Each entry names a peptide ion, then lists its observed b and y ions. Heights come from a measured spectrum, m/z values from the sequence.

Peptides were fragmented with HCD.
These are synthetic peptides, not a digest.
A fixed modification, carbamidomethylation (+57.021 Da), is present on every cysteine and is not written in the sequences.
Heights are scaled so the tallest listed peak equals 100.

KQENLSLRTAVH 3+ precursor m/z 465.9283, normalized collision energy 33
mz=156.077 int=100 <y1>
mz=214.119 int=1 <y4^2+>
mz=255.145 int=7 <y2>
mz=257.161 int=2 <b2>
mz=326.182 int=1 <y3>
mz=348.711 int=1 <y6^2+>
mz=386.203 int=1 <b3>
mz=392.227 int=3 <y7^2+>
mz=427.230 int=2 <y4>
mz=448.769 int=2 <y8^2+>
mz=485.277 int=1 <b8^2+>
mz=500.246 int=1 <b4>
mz=505.791 int=3 <y9^2+>
mz=535.801 int=1 <b9^2+>
mz=570.312 int=7 <y10^2+>
mz=571.320 int=7 <b10^2+>
mz=583.331 int=2 <y5>
mz=613.330 int=1 <b5>
mz=620.854 int=4 <b11^2+>
mz=634.341 int=5 <y11^2+>
mz=696.415 int=2 <y6>
mz=783.447 int=7 <y7>
mz=896.531 int=2 <y8>
mz=1010.574 int=2 <y9>
mz=1139.617 int=1 <y10>
mz=1141.632 int=1 <b10>

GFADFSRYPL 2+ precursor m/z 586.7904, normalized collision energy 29
mz=132.102 int=3 <y1>
mz=205.097 int=100 <b2>
mz=229.155 int=79 <y2>
mz=276.134 int=22 <b3>
mz=391.161 int=12 <b4>
mz=391.713 int=8 <y6^2+>
mz=392.218 int=12 <y3>
mz=449.227 int=1 <y7^2+>
mz=472.717 int=2 <b8^2+>
mz=484.745 int=1 <y8^2+>
mz=521.243 int=4 <b9^2+>
mz=538.230 int=3 <b5>
mz=548.319 int=14 <y4>
mz=558.280 int=1 <y9^2+>
mz=625.262 int=1 <b6>
mz=635.351 int=59 <y5>
mz=781.363 int=24 <b7>
mz=782.420 int=70 <y6>
mz=897.446 int=87 <y7>
mz=944.426 int=38 <b8>
mz=968.484 int=100 <y8>

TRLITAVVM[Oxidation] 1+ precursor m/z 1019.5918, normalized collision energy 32
mz=166.053 int=19 <y1>
mz=258.156 int=16 <b2>
mz=371.240 int=15 <b3>
mz=484.324 int=16 <b4>
mz=585.372 int=16 <b5>
mz=755.477 int=43 <b7>
mz=854.546 int=100 <b8>

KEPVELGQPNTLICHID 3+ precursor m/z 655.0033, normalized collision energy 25
mz=134.045 int=5 <y1>
mz=247.129 int=5 <y2>
mz=258.145 int=3 <b2>
mz=329.155 int=3 <y5^2+>
mz=348.700 int=6 <b6^2+>
mz=377.211 int=12 <b7^2+>
mz=384.188 int=9 <y3>
mz=441.240 int=10 <b8^2+>
mz=454.266 int=5 <b4>
mz=541.769 int=100 <y9^2+>
mz=544.218 int=19 <y4>
mz=546.788 int=5 <b10^2+>
mz=583.309 int=22 <b5>
mz=597.312 int=16 <b11^2+>
mz=653.854 int=9 <b12^2+>
mz=657.302 int=32 <y5>
mz=696.393 int=21 <b6>
mz=753.414 int=12 <b7>
mz=770.387 int=19 <y6>
mz=853.433 int=7 <y15^2+>
mz=858.941 int=4 <b15^2+>
mz=871.434 int=14 <y7>
mz=881.473 int=70 <b8>
mz=917.954 int=4 <y16^2+>
mz=985.477 int=8 <y8>
mz=1082.530 int=31 <y9>

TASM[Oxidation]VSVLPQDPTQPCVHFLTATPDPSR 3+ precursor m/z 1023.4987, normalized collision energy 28
mz=173.092 int=2 <b2>
mz=175.119 int=3 <y1>
mz=359.204 int=37 <y3>
mz=407.159 int=7 <b4>
mz=506.228 int=10 <b5>
mz=571.283 int=7 <y5>
mz=593.260 int=4 <b6>
mz=672.331 int=5 <y6>
mz=692.328 int=6 <b7>
mz=743.368 int=4 <y7>
mz=799.393 int=11 <y14^2+>
mz=805.412 int=8 <b8>
mz=844.416 int=3 <y8>
mz=957.500 int=3 <y9>
mz=962.473 int=42 <y17^2+>
mz=1019.986 int=9 <y18^2+>
mz=1104.568 int=4 <y10>
mz=1132.542 int=100 <y20^2+>
mz=1189.084 int=30 <y21^2+>
mz=1238.618 int=3 <y22^2+>
mz=1241.627 int=4 <y11>
mz=1242.604 int=4 <b12>
mz=1282.134 int=12 <y23^2+>
mz=1331.668 int=4 <y24^2+>
mz=1597.779 int=15 <y14>